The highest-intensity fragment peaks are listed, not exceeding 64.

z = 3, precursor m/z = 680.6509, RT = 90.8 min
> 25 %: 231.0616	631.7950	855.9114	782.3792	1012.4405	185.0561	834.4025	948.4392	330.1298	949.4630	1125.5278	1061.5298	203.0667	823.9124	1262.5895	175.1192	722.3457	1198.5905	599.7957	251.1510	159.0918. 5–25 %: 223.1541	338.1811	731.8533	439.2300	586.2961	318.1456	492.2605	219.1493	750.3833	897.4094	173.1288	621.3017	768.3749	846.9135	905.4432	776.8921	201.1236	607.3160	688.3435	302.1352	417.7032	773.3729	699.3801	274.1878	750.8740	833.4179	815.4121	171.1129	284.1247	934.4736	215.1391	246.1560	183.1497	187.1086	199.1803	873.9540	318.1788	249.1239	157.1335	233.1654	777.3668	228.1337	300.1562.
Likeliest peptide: DDVFTSIHIDEFEVM(ox)AR (0.99)
Calculated monoisotopic mass: 2038.9306 Da
Error: +0.1 ppm
Intensity explained: 70%
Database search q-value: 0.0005
Measured neutral mass: 2038.931 Da
Order taken from the database: V14-M15
Fragment ions:
231.0616 b2
631.7950 y10++
855.9114 y14++
782.3792 y13++
1012.4405 y8
948.4392 y8-CH4SO
330.1298 b3
1125.5278 y9
1061.5298 y9-CH4SO
203.0667 a2
823.9124 y14-CH4SO++
1262.5895 y10
175.1192 y1
1198.5905 y10-CH4SO
599.7957 y10-CH4SO++
251.1510 internal-IH
223.1541 internal-IH-CO
338.1811 internal-SIH
731.8533 y12++
439.2300 internal-TSIH
318.1456 internal-VM(ox)A
492.2605 y4
750.3833 y13-CH4SO++
897.4094 y7
173.1288 internal-SI-CO
621.3017 y5
768.3749 y6
846.9135 y14-H2O++
905.4432 y15++
201.1236 internal-SI
688.3435 y11++
302.1352 a3
773.3729 y13-H2O++
833.4179 y7-CH4SO
246.1560 y2
249.1239 internal-FT

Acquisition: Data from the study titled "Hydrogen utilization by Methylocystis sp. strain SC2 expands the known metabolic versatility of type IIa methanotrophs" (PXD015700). This one is from Methylocystis hydrogenophila. Sample details: strain: SC2; material: cells. Enzyme used for proteolysis: trypsin. Acquisition instrument: Q Exactive.